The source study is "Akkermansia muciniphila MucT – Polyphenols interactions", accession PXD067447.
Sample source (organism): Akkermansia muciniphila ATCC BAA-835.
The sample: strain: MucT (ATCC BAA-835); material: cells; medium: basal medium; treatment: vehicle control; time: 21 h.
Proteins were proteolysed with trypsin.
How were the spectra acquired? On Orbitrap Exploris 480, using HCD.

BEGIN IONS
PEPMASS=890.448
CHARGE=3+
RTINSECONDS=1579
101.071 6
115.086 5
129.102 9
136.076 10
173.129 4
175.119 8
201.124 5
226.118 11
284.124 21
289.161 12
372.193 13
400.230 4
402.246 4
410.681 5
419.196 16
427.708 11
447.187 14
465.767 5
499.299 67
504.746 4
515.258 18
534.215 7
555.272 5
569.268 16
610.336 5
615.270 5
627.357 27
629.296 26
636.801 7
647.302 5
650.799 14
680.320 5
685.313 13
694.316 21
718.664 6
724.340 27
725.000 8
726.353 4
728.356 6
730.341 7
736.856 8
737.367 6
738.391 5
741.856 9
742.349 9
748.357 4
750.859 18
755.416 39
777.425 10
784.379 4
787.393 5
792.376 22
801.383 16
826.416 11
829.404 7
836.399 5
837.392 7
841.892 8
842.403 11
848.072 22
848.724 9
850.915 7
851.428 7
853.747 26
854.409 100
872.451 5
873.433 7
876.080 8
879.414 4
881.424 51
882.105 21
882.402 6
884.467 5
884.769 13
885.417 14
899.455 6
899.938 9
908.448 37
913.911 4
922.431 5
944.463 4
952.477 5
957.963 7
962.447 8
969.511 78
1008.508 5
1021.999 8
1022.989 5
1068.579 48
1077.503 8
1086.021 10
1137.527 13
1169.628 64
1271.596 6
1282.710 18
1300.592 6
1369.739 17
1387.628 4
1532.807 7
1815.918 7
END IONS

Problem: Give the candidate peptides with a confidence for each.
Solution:
1. RKDDNPQPGEYSLTVDVQQPLGGR | 0.99

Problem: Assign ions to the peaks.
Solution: 101.071 Q immonium; 136.076 Y immonium; 173.129 internal SL-CO; 175.119 y1; 201.124 internal SL; 226.118 internal PQ; 284.124 internal PGE; 289.161 y3; 400.230 b3; 402.246 y4; 419.196 b7-NH3(2+); 427.708 b7(2+); 447.187 internal PGEY; 499.299 y5; 504.746 b9(2+); 515.258 b4; 569.268 b10(2+); 610.336 y6-NH3; 627.357 y6; 629.296 b5; 647.302 internal PGEYSL; 650.799 b11(2+); 685.313 b12-H2O(2+); 694.316 b12(2+); 726.353 b6; 738.391 y7-NH3; 741.856 b13-H2O(2+); 742.349 b13-NH3(2+); 750.859 b13(2+); 755.416 y7; 792.376 b14-H2O(2+); 801.383 b14(2+); 826.416 a7; 836.399 b7-H2O; 837.392 b7-NH3; 842.403 b15-NH3(2+); 850.915 b15(2+); 851.428 y16-NH3(2+); 854.409 b7; 884.769 parent-NH3(3+); 899.455 y17-H2O(2+); 952.477 y9-NH3; 957.963 b17(2+); 969.511 y9; 1021.999 b18(2+); 1068.579 y10; 1077.503 b19-NH3(2+); 1086.021 b19(2+); 1137.527 b10; 1169.628 y11; 1282.710 y12; 1300.592 b11; 1369.739 y13; 1387.628 b12; 1532.807 y14; 1815.918 y17